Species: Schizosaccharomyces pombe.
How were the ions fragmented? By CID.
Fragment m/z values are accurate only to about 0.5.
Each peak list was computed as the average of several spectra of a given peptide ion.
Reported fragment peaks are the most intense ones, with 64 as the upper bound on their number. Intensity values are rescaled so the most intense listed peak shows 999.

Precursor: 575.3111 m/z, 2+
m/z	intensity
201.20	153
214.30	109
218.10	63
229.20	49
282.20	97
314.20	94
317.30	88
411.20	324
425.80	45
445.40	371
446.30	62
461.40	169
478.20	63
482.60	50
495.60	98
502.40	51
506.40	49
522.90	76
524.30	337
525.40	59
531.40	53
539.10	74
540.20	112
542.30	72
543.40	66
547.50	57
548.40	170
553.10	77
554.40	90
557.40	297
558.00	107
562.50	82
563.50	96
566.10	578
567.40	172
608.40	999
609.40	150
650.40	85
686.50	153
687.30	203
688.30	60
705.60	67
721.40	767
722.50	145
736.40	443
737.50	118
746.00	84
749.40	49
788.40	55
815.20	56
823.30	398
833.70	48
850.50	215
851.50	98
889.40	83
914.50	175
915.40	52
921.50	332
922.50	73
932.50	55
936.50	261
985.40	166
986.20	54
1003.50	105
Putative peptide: EVAELYQVAK (confident)
Molecular formula: C52H84N12O17
Bonds covered: 8 of 9
Source protein: Midasin (mdn1, O94248)
Position in protein: 747-756
Assigned peaks: 201.20: a2 or y2-NH3, 218.10: y2, 229.20: b2, 282.20: b3-H2O, 317.30: y3, 411.20: b4-H2O, 425.80: y7++, 445.40: y4, 446.30: y4 M+1, 461.40: y8++, 524.30: b5-H2O, 525.40: b5-H2O M+1, 542.30: b5, 566.10: p-H2O++, 608.40: y5, 609.40: y5 M+1, 687.30: b6-H2O, 688.30: b6-H2O M+1, 721.40: y6, 722.50: y6 M+1, 850.50: y7, 851.50: y7 M+1, 914.50: b8-H2O, 921.50: y8, 922.50: y8 M+1, 932.50: b8, 1003.50: b9